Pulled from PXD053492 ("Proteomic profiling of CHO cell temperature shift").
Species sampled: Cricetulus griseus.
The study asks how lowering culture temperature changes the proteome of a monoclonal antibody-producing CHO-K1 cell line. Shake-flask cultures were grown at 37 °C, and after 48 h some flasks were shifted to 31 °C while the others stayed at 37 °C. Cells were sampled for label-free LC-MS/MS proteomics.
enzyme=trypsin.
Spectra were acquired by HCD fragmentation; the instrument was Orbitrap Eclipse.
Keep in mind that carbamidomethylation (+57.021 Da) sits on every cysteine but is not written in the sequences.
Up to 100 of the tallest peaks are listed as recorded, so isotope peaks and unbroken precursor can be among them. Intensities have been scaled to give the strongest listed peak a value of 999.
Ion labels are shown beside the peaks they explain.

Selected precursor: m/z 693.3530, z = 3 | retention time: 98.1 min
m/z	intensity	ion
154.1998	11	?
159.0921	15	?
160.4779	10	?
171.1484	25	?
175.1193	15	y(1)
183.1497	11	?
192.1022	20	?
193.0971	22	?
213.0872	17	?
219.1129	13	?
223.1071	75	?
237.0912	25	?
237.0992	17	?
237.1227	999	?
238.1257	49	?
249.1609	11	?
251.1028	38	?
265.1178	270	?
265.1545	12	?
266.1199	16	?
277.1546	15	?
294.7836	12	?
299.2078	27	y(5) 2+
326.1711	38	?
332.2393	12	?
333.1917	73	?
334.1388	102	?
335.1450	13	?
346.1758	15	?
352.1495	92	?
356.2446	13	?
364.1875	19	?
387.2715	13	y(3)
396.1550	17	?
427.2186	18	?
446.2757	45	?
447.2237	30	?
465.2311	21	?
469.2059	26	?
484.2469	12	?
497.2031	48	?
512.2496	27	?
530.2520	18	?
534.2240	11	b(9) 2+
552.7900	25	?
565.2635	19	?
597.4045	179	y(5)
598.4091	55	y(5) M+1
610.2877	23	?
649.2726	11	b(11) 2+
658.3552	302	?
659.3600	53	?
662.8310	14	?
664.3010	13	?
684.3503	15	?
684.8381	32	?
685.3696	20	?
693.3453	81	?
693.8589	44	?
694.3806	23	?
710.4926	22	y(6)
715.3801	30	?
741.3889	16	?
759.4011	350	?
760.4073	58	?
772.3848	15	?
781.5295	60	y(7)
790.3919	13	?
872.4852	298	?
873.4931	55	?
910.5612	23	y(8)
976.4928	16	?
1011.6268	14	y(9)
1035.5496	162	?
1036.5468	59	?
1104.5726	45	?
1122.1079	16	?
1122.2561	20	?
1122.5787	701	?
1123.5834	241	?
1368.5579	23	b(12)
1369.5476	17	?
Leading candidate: GGDNYRPFCTEALPLLVR, good
Formula: C92H144N26O27S
Mass error: -2.1 ppm
Intensity explained: 8%
Cleavages seen: 7 of 17
Precursor neutral mass: 2077.037 Da
Stretches of unproven order: G1-C9, P14-L15, L16-V17